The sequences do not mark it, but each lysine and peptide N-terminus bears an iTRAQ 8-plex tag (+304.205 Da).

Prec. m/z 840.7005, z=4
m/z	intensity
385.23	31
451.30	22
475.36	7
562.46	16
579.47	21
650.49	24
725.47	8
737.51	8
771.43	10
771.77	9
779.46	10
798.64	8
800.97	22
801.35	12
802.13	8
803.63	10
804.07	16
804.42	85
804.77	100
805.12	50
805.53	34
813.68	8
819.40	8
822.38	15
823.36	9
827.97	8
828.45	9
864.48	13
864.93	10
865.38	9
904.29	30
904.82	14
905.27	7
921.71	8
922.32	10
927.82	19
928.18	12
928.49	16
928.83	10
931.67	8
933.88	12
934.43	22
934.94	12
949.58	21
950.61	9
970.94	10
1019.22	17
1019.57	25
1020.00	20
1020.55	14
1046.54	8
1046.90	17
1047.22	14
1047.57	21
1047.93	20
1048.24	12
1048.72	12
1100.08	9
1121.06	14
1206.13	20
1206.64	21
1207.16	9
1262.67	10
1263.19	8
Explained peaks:
y1: 451.30
y6++: 475.36
y2: 579.47
y3: 650.49
b4: 737.51
y4: 779.46
b10++: 864.48
y6-H2O: 931.67
y6: 949.58
y6 isotope: 950.61
b7-H2O: 1047.57
b17++: 1206.13
b18++: 1262.67
Possible peptides:
* N[Deamidated]GFIQSLKDDPSQSANVLGEAQK | high, 90%
Chemical formula: C125[13C]21H239N38[15N]3O48; Calculated monoisotopic mass: 3358.8137 Da; Matched intensity: 18%; Backbone bonds with an ion: 8 of 22; Neutral mass: 3358.773 Da; Residues whose order the peaks leave open: N1-I4, Q5-D10, P11-V17

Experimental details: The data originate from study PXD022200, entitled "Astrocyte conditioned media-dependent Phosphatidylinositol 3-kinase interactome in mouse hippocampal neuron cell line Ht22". Sample source (organism): Mus musculus. Sample conditions: strain: Ht22; material: cells; extract: PI3K p85 immunoprecipitate; mixed channels: astrocyte conditioned media x3, cell-free media x3, blocking-peptide negative control. The protein sample was treated with trypsin for digestion. Recorded with CID fragmentation (instrument: Orbitrap Fusion). Low-resolution MS/MS; allow 0.5 m/z on fragment masses.